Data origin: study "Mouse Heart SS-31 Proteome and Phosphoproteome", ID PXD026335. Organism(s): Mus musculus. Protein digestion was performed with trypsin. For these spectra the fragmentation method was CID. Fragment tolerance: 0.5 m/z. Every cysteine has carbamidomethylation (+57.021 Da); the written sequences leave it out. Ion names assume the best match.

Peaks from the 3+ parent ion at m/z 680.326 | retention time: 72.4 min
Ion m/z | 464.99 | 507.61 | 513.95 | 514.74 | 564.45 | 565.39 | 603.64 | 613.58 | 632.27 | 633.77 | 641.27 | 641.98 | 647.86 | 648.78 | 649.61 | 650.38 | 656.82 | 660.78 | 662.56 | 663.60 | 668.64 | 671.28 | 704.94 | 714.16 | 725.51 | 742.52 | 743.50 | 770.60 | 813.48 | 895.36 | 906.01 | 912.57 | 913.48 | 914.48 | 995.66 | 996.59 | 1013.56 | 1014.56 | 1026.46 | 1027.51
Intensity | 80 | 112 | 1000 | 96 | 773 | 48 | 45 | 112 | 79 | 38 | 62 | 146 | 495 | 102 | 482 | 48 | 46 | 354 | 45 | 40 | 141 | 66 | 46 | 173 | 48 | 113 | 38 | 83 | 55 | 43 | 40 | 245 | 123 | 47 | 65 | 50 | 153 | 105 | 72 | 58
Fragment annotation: 1026.46: y8; 513.95: y8²⁺; 564.45: y9²⁺; 649.61: y11²⁺; 714.16: y12²⁺; 770.60: y13²⁺; 742.52: b7; 813.48: b8; 912.57: b9; 1013.56: b10; 507.61: b10²⁺; 464.99: y8-H3PO4²⁺; 725.51: b7-NH3; 995.66: b10-H2O; 613.58: b6 or y10²⁺; 647.86: p-H3PO4³⁺; 743.50: b7 iso1; 1014.56: b10 iso1; 1027.51: y8 iso1
What it could be:
1. VNQSALEAVTPS[Phospho]PSFQQR	likely
2. VNQSALEAVTPSPS[Phospho]FQQR	unlikely
Positional isomers that this scan does not fully resolve.
Species: Mus musculus